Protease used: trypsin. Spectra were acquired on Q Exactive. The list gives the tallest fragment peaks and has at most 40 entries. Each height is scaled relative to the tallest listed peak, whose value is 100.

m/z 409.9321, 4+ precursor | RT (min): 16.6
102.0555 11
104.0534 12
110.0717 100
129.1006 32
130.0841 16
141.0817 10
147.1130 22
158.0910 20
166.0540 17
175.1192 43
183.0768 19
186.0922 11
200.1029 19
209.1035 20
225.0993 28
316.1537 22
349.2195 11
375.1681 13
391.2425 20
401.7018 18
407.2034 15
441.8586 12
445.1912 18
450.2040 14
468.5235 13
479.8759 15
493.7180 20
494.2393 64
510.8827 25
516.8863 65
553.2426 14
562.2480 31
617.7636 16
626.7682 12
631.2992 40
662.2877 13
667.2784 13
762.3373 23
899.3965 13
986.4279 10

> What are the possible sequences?
AQNAEHSHMHSMTR (99%)

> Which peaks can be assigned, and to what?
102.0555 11 immonium E
104.0534 12 immonium M
110.0717 100 immonium H
129.1006 32 unknown
130.0841 16 unknown
141.0817 10 unknown
147.1130 22 unknown
158.0910 20 y(1)-NH3
166.0540 17 unknown
175.1192 43 y(1)
183.0768 19 b(2)-NH3
186.0922 11 unknown
200.1029 19 b(2)
209.1035 20 unknown
225.0993 28 int(HS)
316.1537 22 y(5)++
349.2195 11 unknown
375.1681 13 y(9)+++
391.2425 20 unknown
401.7018 18 unknown
407.2034 15 y(3)
441.8586 12 y(11)+++
445.1912 18 unknown
450.2040 14 y(7)++
468.5235 13 unknown
479.8759 15 y(12)+++
493.7180 20 y(8)++
494.2393 64 y(4)
510.8827 25 unknown
516.8863 65 unknown
553.2426 14 y(9)-H2O++
562.2480 31 y(9)++
617.7636 16 y(10)-H2O++
626.7682 12 y(10)++
631.2992 40 y(5)
662.2877 13 y(11)++
667.2784 13 unknown
762.3373 23 y(6)
899.3965 13 y(7)
986.4279 10 y(8)